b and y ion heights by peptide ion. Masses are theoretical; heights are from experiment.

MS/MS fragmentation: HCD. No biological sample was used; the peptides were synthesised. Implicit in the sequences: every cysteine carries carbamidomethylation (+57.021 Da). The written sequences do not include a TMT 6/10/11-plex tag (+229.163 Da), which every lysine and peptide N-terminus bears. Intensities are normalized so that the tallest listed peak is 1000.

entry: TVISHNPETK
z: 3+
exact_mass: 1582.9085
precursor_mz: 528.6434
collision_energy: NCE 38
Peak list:
#1 331.2179;70 b1
#2 352.2130;220 y4^2+
#3 376.2757;260 y1
#4 384.2343;300 b5^2+
#5 430.2863;180 b2
#6 441.2558;450 b6^2+
#7 477.3234;470 y2
#8 543.3704;320 b3
#9 554.3034;40 b8^2+
#10 606.3660;160 y3
#11 630.4024;830 b4
#12 703.4188;1000 y4
#13 767.4613;120 b5
#14 817.4617;70 y5
#15 881.5042;60 b6

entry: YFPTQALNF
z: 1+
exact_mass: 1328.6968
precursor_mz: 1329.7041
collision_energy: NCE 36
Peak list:
#1 280.1292;20 y2
#2 393.2336;1000 b1
#3 540.3019;730 b2
#4 637.3547;50 b3
#5 738.4024;150 b4
#6 866.4610;320 b5
#7 937.4981;170 b6
#8 1050.5822;40 b7
#9 1164.6251;30 b8

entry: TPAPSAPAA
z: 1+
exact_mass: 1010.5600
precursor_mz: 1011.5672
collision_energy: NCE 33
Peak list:
#1 258.1448;450 y3
#2 329.1819;110 y4
#3 331.2179;810 b1
#4 416.2140;10 y5
#5 428.2707;30 b2
#6 499.3078;1000 b3
#7 513.2667;540 y6
#8 584.3038;40 y7
#9 596.3605;30 b4
#10 681.3566;470 y8
#11 683.3926;420 b5
#12 754.4297;790 b6
#13 851.4824;30 b7
#14 922.5195;90 b8

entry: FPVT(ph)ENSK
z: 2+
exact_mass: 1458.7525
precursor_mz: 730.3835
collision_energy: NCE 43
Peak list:
#1 376.2757;410 y1
#2 377.2386;1000 b1
#3 463.3078;320 y2
#4 474.2914;160 b2
#5 573.3598;100 b3
#6 577.3507;320 y3
#7 706.3933;190 y4

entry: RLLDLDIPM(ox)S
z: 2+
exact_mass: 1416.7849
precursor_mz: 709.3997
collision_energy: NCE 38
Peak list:
#1 253.0853;130 y2
#2 350.1380;530 y3
#3 386.2713;30 b1
#4 420.7789;20 b5^2+
#5 463.2221;20 y4
#6 478.2923;1000 b6^2+
#7 534.8344;130 b7^2+
#8 583.3608;140 b8^2+
#9 612.4395;20 b3
#10 656.8785;20 b9^2+
#11 727.4664;180 b4
#12 840.5505;20 b5
#13 955.5774;980 b6
#14 1068.6615;150 b7

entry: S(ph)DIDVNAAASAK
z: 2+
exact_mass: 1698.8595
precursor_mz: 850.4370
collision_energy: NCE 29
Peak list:
#1 376.2757;1000 y1
#2 397.1686;320 b1
#3 447.3128;330 y2
#4 512.1955;480 b2
#5 534.3448;420 y3
#6 605.3820;420 y4
#7 625.2796;150 b3
#8 676.4191;410 y5
#9 740.3065;500 b4
#10 747.4562;380 y6
#11 839.3749;150 b5
#12 861.4991;490 y7
#13 953.4178;150 b6
#14 960.5676;810 y8
#15 1024.4550;150 b7
#16 1075.5945;400 y9
#17 1095.4921;110 b8
#18 1166.5292;110 b9
#19 1188.6786;290 y10
#20 1303.7056;220 y11

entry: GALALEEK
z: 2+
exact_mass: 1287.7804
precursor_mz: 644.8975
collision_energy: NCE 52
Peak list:
#1 287.1917;610 b1
#2 358.2288;1000 b2
#3 376.2757;190 y1
#4 471.3128;610 b3
#5 505.3183;70 y2
#6 542.3500;400 b4
#7 634.3609;40 y3
#8 655.4340;50 b5
#9 747.4450;20 y4
#10 784.4766;20 b6
#11 818.4821;10 y5

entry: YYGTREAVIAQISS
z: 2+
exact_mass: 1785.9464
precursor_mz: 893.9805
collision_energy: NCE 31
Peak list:
#1 193.0819;50 y2
#2 306.1660;30 y3
#3 393.2336;70 b1
#4 434.2245;10 y4
#5 535.7770;20 b7^2+
#6 556.2969;30 b2
#7 585.3113;60 b8^2+
#8 641.8533;110 b9^2+
#9 677.3718;170 b10^2+
#10 741.4011;1000 b11^2+
#11 797.9432;510 b12^2+
#12 841.4592;300 b13^2+
#13 1169.6152;30 b8
#14 1231.6641;20 y12
#15 1282.6993;40 b9
#16 1353.7365;30 b10
#17 1394.7274;30 y13
#18 1481.7950;40 b11

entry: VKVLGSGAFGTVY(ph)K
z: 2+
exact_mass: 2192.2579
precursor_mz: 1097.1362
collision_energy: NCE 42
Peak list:
#1 329.2386;310 b1
#2 376.2757;500 y1
#3 550.3656;90 b7^2+
#4 585.8842;90 b8^2+
#5 619.3054;280 y2
#6 659.4184;70 b9^2+
#7 686.4965;1000 b2
#8 687.9291;110 b10^2+
#9 718.3738;120 y3
#10 785.5649;450 b3
#11 876.4429;80 y5
#12 898.6490;210 b4
#13 955.6705;90 b5
#14 1042.7025;70 b6
#15 1099.7240;150 b7
#16 1170.7611;120 b8
#17 1317.8295;50 b9

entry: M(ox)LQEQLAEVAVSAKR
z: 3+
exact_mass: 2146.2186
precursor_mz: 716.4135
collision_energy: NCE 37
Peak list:
#1 175.1190;686 y1
#2 266.6920;20 y2^2+
#3 302.2106;39 y3^2+
#4 345.7266;137 y4^2+
#5 377.2056;353 b1
#6 395.2608;177 y5^2+
#7 430.7794;235 y6^2+
#8 480.3136;1000 y7^2+
#9 490.2897;274 b2
#10 532.3768;59 y2
#11 544.8349;235 y8^2+
#12 580.3535;353 y9^2+
#13 603.4139;137 y3
#14 618.3483;353 b3
#15 636.8955;274 y10^2+
#16 690.4460;627 y4
#17 700.9248;373 y11^2+
#18 747.3909;274 b4
#19 765.4460;373 y12^2+
#20 789.5144;510 y5
#21 829.4753;471 y13^2+
#22 860.5515;1000 y6
#23 875.4494;529 b5
#24 886.0174;588 y14^2+
#25 959.6199;510 y7
#26 987.0607;137 b14^2+
#27 988.5335;235 b6
#28 1059.5706;78 b7
#29 1088.6625;529 y8
#30 1159.6996;627 y9
#31 1188.6132;137 b8
#32 1272.7837;216 y10
#33 1358.7188;39 b10
#34 1400.8423;118 y11
#35 1529.8849;98 y12

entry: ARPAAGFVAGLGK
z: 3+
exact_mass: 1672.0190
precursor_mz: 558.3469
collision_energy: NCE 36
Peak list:
#1 229.1579;40 b2^2+
#2 273.6943;70 y3^2+
#3 301.2073;10 b1
#4 302.2050;10 y4^2+
#5 313.2028;10 b4^2+
#6 337.7236;20 y5^2+
#7 348.7213;20 b5^2+
#8 376.2757;140 y1
#9 377.2321;110 b6^2+
#10 433.2972;1000 y2
#11 450.7663;560 b7^2+
#12 457.3084;40 b2
#13 500.3005;650 b8^2+
#14 535.8190;520 b9^2+
#15 546.3813;200 y3
#16 564.3298;490 b10^2+
#17 603.4027;630 y4
#18 620.8718;110 b11^2+
#19 649.3826;40 b12^2+
#20 674.4398;480 y5
#21 753.4569;40 b6
#22 773.5082;60 y6
#23 900.5253;120 b7
#24 999.5937;40 b8
#25 1070.6309;20 b9
#26 1127.6523;40 b10